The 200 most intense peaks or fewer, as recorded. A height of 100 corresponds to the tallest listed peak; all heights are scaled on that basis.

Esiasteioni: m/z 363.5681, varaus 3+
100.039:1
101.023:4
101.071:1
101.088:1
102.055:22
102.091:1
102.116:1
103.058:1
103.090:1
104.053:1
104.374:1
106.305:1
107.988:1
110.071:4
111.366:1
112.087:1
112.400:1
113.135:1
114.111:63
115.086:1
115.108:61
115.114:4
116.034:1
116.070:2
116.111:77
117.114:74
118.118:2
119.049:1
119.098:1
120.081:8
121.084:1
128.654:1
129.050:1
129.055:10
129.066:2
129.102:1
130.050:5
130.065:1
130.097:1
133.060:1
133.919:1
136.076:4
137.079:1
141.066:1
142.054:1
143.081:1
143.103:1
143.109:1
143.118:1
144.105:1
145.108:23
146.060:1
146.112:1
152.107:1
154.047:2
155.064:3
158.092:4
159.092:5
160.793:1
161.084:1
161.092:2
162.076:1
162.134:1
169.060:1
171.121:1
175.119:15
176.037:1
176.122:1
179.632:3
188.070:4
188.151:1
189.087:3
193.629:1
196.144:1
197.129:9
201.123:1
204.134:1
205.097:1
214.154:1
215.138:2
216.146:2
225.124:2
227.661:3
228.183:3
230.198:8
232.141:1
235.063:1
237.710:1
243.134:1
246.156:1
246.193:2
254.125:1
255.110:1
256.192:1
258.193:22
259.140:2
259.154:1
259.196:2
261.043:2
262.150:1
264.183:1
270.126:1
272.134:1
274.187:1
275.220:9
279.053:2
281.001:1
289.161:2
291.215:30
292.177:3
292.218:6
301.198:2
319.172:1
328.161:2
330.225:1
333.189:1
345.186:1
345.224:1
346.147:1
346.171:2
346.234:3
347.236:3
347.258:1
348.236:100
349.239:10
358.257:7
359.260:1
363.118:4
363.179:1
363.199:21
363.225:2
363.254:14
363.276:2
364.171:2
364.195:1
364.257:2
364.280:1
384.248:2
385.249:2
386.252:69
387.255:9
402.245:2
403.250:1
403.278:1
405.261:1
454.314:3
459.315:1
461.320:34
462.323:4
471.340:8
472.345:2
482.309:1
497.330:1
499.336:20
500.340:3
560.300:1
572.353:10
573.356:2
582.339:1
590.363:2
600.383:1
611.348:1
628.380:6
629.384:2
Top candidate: [iTRAQ4plex]-LQIELGK[iTRAQ4plex] (50%); alternatively [iTRAQ4plex]-LQIEIGK[iTRAQ4plex] (50%)
These differ only by I and L, which have the same mass.
Precursor neutral mass: 1087.682 Da
Fragment matches under the best match:
101.071 imm Q
102.055 imm E
103.058 imm E iso1
114.111 tag reporter
115.108 tag reporter
115.114 tag reporter
116.111 tag reporter
117.114 tag reporter
118.118 tag reporter iso1
145.108 whole tag
146.112 whole tag iso1
215.138 internal IE-CO
225.124 internal IE-H2O
230.198 a1
243.134 internal IE
258.193 b1
259.196 b1 iso1
274.187 y1-NH3
291.215 y1
292.218 y1 iso1
330.225 y2-H2O
348.236 y2
349.239 y2 iso1
358.257 a2
359.260 a2 iso1
386.252 b2
387.255 b2 iso1
461.320 y3
462.323 y3 iso1
471.340 a3
472.345 a3 iso1
482.309 b3-NH3
499.336 b3
500.340 b3 iso1
572.353 y4-H2O
573.356 y4-H2O iso1
590.363 y4
600.383 a4
611.348 b4-NH3
628.380 b4
629.384 b4 iso1

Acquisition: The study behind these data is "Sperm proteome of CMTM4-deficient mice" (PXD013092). The specimen is from Mus musculus. Recorded for this sample: material: sperm; itraq mix: Cmtm4 knockout and wild type. Digestion of the proteins employed trypsin. The measurements were made on Q Exactive.